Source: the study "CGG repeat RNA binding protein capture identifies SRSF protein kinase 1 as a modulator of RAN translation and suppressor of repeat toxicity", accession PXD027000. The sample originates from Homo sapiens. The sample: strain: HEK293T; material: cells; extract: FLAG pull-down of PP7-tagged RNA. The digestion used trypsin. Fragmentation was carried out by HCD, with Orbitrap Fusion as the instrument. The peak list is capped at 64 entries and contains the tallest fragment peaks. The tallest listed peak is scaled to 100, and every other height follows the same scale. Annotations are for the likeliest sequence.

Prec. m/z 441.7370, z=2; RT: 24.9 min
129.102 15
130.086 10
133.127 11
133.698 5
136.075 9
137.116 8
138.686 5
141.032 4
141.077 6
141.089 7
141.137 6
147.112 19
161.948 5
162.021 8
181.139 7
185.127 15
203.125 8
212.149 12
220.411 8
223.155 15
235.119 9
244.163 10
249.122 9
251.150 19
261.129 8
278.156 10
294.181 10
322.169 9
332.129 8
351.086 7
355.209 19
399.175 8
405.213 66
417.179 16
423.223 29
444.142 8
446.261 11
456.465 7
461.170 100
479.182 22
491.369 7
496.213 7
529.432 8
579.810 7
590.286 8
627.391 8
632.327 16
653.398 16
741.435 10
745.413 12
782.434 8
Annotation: 212.149 [y2 +GK(+8)]; 446.261 [y4 +PH]; 632.327 [y6 +GE]; 745.413 [y7 +L]; 251.150 [b2 +HL]; 137.116 [y1-H2O]; 223.155 [a2]
Sequences that fit: {"HLGEPHGK(+8)": 0.70}
Measured neutral mass: 881.459 Da